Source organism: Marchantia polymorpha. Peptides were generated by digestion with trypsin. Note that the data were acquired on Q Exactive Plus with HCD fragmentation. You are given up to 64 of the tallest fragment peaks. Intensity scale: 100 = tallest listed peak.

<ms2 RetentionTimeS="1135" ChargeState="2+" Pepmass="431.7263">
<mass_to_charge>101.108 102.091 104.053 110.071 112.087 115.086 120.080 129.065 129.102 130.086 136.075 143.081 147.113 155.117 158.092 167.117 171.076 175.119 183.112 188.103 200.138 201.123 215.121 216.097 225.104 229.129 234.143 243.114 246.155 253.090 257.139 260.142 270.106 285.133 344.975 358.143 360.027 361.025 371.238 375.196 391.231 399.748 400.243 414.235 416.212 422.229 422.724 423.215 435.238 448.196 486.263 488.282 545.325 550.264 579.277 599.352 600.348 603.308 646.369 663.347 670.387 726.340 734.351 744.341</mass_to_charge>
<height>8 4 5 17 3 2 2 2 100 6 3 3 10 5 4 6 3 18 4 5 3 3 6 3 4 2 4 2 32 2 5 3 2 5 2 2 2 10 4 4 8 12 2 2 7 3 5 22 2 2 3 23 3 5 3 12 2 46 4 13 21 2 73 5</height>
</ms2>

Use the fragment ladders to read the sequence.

The 2+ precursor at m/z 431.7263 corresponds to a neutral mass of 861.438 Da.

y ladder from the C-terminus, baseline water + proton = 19.018:
y1 175.119: +156.101 = R
y2 246.155: +71.036 = A
y3 375.196: +129.041 = E
y4 488.282: +113.086 = L/I
y5 603.308: +115.026 = D
y6 734.351: +131.043 = M
Gap between the last y ion and the whole peptide (MH+): 128.09 = K

With a calculated mass of 861.438 Da, KMDLEAR is the matched peptide. The ladders do not distinguish L from I.

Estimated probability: 0.99
Assigned peaks:
101.11	a1
104.05	M immonium
112.09	R-17 immonium
158.09	y1-17
175.12	y1
229.13	y2-17
243.11	b2-17
246.16	y2
260.14	b2
358.14	b3-17
375.20	y3
422.72	precursor-18^2
423.22	precursor-17^2
488.28	y4
603.31	y5
734.35	y6